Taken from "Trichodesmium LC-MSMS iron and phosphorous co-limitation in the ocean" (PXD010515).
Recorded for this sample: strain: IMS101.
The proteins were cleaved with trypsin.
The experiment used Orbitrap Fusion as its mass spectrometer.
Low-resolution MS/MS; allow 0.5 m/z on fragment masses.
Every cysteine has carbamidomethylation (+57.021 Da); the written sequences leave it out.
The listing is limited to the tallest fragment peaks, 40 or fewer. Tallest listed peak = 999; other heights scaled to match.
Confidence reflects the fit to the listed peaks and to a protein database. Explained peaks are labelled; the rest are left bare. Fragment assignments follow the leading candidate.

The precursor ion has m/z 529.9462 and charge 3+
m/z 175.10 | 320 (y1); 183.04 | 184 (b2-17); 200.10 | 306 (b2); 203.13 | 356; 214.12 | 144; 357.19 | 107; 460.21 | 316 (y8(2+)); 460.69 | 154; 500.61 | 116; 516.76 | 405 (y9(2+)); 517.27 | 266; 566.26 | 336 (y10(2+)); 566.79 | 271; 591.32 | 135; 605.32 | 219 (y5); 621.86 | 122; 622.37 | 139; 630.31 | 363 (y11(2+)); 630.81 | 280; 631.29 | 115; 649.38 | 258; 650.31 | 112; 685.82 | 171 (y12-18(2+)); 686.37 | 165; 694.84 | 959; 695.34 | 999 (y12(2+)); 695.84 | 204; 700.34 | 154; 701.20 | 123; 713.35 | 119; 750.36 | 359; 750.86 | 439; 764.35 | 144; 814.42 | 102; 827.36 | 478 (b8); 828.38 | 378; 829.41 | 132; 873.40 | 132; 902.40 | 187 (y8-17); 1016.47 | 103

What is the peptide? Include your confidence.
AQEQVIGTRPFADR - 0.99

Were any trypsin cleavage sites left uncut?
There are none.